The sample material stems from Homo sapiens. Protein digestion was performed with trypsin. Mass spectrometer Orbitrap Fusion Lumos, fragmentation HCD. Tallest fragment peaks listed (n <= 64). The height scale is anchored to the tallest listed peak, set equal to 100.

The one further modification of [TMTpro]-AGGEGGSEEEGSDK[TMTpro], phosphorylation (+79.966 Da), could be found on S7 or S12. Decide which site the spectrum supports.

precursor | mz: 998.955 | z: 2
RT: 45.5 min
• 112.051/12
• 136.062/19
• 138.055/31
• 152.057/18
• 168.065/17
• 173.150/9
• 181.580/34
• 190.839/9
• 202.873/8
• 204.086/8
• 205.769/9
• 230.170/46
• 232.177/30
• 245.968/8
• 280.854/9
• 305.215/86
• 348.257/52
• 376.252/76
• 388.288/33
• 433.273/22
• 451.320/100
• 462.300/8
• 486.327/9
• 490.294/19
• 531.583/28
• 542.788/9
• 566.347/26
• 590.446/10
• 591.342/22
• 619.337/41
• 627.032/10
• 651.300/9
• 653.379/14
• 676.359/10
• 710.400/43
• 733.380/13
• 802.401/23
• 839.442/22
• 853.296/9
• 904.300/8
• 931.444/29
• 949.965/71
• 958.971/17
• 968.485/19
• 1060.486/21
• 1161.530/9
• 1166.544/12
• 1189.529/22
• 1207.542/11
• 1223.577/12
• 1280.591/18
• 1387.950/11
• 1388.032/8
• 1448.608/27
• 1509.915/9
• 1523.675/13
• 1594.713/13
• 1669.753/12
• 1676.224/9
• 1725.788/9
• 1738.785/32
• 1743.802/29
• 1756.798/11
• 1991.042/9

The residue carrying it is S7: [TMTpro]-AGGEGGS[Phospho]EEEGSDK[TMTpro]. The observation of y4 at 710.400, y5 at 839.442 and y6 at 968.485 is consistent with S7 and inconsistent with S12.

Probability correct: 0.99
Ion assignments:
whole tag	305.215
a1	348.257
b1	376.252
b2	433.273
y1	451.320
a3	462.300
b3	490.294
y2	566.347
a4	591.342
b4	619.337
y3	653.379
b5	676.359
y4	710.400
b6	733.380
b7-98	802.401
y5	839.442
b8-98	931.444
precursor-98^2	949.965
y6	968.485
b9-98	1060.486
y8-98	1166.544
b10-98	1189.529
y9-98	1223.577
y10-98	1280.591
b13-98	1448.608
y13-98	1523.675